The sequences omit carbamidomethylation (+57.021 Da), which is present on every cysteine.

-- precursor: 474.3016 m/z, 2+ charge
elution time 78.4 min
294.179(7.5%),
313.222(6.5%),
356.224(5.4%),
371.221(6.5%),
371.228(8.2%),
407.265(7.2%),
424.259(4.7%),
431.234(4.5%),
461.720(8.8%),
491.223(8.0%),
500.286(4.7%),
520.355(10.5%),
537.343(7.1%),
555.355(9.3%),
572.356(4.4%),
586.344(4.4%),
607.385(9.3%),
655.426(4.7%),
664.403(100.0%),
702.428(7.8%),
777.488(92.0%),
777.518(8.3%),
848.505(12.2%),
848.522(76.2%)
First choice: VALGSLLFK (99%)
Mass error: +3.7 ppm
Explained intensity: 74%
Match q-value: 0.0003
Residues the ladder does not order: F8-K9
Annotated peaks:
  294.179 y2 +FK
  407.265 y3 +L
  520.355 y4 +L
  607.385 y5 +S
  664.403 y6 +G
  777.488 y7 +L
  848.522 y8 +A
  371.228 int LGSL

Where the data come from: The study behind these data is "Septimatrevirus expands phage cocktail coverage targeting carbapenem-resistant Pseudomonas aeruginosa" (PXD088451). Digest: trypsin. The mass spectrometer was timsTOF HT.